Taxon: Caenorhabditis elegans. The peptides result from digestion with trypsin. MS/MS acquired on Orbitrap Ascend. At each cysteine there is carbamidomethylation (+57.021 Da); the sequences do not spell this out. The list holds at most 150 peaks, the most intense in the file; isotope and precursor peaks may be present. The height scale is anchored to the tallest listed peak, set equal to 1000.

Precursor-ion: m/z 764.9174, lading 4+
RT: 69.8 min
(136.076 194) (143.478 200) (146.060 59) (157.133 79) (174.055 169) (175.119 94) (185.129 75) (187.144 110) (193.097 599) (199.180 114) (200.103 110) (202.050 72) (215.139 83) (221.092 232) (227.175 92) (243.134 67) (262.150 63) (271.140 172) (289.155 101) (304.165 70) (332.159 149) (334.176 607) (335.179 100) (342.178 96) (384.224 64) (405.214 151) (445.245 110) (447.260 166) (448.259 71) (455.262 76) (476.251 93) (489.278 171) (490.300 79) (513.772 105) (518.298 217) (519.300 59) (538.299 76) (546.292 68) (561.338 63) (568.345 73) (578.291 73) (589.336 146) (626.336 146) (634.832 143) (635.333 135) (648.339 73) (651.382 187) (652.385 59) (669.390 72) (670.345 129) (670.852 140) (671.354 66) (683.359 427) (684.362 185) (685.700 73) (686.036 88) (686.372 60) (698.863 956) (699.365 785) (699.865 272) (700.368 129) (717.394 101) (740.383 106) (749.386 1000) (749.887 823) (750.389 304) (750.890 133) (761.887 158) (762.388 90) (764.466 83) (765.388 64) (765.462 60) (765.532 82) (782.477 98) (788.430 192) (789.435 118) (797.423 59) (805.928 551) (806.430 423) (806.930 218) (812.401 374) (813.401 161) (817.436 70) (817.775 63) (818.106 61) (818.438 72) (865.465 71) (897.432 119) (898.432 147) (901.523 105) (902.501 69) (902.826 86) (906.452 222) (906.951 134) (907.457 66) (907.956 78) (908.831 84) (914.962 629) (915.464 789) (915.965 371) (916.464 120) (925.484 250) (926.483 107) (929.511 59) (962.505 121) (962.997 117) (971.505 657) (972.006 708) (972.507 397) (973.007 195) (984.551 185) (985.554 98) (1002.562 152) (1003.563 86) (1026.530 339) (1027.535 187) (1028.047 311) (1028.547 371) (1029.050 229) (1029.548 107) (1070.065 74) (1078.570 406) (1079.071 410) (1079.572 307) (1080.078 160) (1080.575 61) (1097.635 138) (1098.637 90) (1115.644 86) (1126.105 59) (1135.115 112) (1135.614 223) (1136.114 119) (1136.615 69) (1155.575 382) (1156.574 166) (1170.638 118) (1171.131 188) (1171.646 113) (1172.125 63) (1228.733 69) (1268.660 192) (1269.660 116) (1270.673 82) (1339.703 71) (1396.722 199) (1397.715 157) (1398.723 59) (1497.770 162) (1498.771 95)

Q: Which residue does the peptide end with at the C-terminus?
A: Arginine [R].

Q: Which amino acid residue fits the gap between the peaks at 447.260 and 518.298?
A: Observed 71.038, residue mass 71.037, matched to alanine (A).

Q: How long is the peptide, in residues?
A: 28 amino acid residues.

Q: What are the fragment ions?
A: 136.076 = imm. Y, 157.133 = internal LA-CO, 175.119 = y1, 185.129 = internal LA, 187.144 = internal LT-CO, 193.097 = a2, 199.180 = internal IL-CO, 200.103 = internal AQ, 215.139 = internal LT, 221.092 = b2, 227.175 = internal IL, 243.134 = internal LE, 271.140 = internal AAQ, 304.165 = internal LW(diox)-CO, 332.159 = internal LW(diox), 334.176 = b3, 335.179 = b3 13C, 342.178 = internal AAQA, 384.224 = internal LAAQ, 445.245 = internal LLW(diox), 447.260 = b4, 489.278 = y4, 490.300 = a5, 513.772 = y9++, 518.298 = b5, 519.300 = b5 13C, 546.292 = internal TLLW(diox), 561.338 = a6, 578.291 = y10++, 589.336 = b6, 626.336 = y5, 634.832 = y11++, 635.333 = y11++ 13C, 683.359 = y6, 684.362 = y6 13C, 685.700 = y18+++, 686.036 = y18+++ 13C, 686.372 = y18+++ 13C2, 698.863 = y13++, 699.365 = y13++ 13C, 699.865 = y13++ 13C2, 700.368 = y13++ 13C3, 717.394 = b7, 740.383 = y14-H2O++, 749.386 = y14++, 749.887 = y14++ 13C, 750.389 = y14++ 13C2, 750.890 = y14++ 13C3, 788.430 = b8, 789.435 = b8 13C, 805.928 = y15++, 806.430 = y15++ 13C, 806.930 = y15++ 13C2, 812.401 = y7, 813.401 = y7 13C, 901.523 = b9, 906.452 = y16-NH3++, 906.951 = y16-NH3++ 13C, 907.457 = y16-NH3++ 13C2, 907.956 = y16-NH3++ 13C3, 914.962 = y16++, 915.464 = y16++ 13C, 915.965 = y16++ 13C2, 916.464 = y16++ 13C3, 925.484 = y8, 926.483 = y8 13C, 962.505 = y17-H2O++, 971.505 = y17++, 972.006 = y17++ 13C, 972.507 = y17++ 13C2, 973.007 = y17++ 13C3, 984.551 = b10-H2O, 985.554 = b10-H2O 13C, 1002.562 = b10, 1003.563 = b10 13C, 1026.530 = y9, 1027.535 = y9 13C, 1028.047 = y18++, 1028.547 = y18++ 13C, 1029.050 = y18++ 13C2, 1029.548 = y18++ 13C3, 1070.065 = y19-NH3++, 1078.570 = y19++, 1079.071 = y19++ 13C, 1079.572 = y19++ 13C2, 1080.078 = y19++ 13C3, 1097.635 = b11-H2O, 1098.637 = b11-H2O 13C, 1115.644 = b11, 1126.105 = y20-H2O++, 1135.115 = y20++, 1135.614 = y20++ 13C, 1136.114 = y20++ 13C2, 1136.615 = y20++ 13C3, 1155.575 = y10, 1156.574 = y10 13C, 1170.638 = y21++, 1171.131 = y21++ 13C, 1228.733 = b12, 1268.660 = y11, 1269.660 = y11 13C, 1270.673 = y11 13C2, 1339.703 = y12, 1396.722 = y13, 1397.715 = y13 13C, 1398.723 = y13 13C2, 1497.770 = y14, 1498.771 = y14 13C

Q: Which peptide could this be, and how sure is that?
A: GYILAAQALTLLW(diox)LTGALETLEGHSNLR
Confidence: good, 90%

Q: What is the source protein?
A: Condensin complex subunit capg-1 (capg-1, G5EFJ4), residues 405 to 432.

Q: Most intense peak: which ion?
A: The peak at m/z 749.386 is y14++: the last 14 residues (TGALETLEGHSNLR), charge 2+.

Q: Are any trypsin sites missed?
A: No missed sites.

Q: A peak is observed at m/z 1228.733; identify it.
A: That's b12 at m/z 1228.733, in other words the first 12 residues (GYILAAQALTLL), charge 1+.